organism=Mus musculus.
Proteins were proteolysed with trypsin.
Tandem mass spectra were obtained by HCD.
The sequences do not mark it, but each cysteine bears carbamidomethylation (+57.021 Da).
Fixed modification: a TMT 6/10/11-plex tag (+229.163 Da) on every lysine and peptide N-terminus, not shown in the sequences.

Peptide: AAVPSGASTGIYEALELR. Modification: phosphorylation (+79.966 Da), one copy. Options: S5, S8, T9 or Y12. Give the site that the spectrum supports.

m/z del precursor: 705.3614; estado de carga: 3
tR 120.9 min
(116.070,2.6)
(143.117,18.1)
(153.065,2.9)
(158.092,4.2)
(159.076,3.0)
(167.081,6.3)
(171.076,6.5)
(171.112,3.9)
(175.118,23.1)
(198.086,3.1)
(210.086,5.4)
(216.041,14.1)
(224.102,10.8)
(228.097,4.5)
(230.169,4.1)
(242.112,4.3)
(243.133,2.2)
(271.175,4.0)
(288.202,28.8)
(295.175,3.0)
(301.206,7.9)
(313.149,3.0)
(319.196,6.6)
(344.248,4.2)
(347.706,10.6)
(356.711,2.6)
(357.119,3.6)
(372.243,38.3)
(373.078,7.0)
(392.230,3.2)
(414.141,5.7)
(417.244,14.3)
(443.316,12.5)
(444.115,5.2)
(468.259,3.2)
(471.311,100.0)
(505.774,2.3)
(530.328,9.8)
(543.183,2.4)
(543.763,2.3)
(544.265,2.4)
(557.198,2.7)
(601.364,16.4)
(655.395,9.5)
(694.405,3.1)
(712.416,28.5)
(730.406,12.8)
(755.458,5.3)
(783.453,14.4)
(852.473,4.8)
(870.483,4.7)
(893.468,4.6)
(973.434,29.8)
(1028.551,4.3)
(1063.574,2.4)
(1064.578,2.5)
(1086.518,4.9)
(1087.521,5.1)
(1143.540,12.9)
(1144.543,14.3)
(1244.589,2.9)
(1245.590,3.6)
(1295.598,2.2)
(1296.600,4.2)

The modification is on Y12: AAVPSGASTGIY[Phospho]EALELR. The ions y7 at 973.434, y8 at 1086.518 and y9 at 1143.540 fit Y12 and not T9. Judged by y7 at 973.434, y8 at 1086.518 and y9 at 1143.540, the fit is to Y12 and not to S8. The ion evidence from b6 at 712.416, b7 at 783.453 and y7 at 973.434 matches a modified Y12 and not a modification on S5.

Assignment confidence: 0.99
Fragment assignments:
143.117	internal-AV-CO
158.092	y1-NH3
159.076	internal-AS
171.112	internal-AV
175.118	y1
216.041	immonium Y(ph)
224.102	internal-PSG-H2O
230.169	cleaved tag
242.112	internal-PSG
243.133	internal-LE
271.175	y2-NH3
288.202	y2
301.206	b1
313.149	internal-PSGA
344.248	a2
357.119	internal-IY[Phospho]
372.243	b2
373.078	internal-Y[Phospho]E
414.141	internal-GIY[Phospho]
417.244	y3
443.316	a3
444.115	internal-Y[Phospho]EA
471.311	b3
530.328	y4
543.183	internal-GIY[Phospho]E
543.763	y8++
544.265	y8++ 13C
557.198	internal-IY[Phospho]EA
601.364	y5
655.395	b5
694.405	b6-H2O
712.416	b6
730.406	y6
755.458	a7
783.453	b7
852.473	b8-H2O
870.483	b8
973.434	y7
1028.551	b10
1086.518	y8
1087.521	y8 13C
1143.540	y9
1144.543	y9 13C
1244.589	y10
1245.590	y10 13C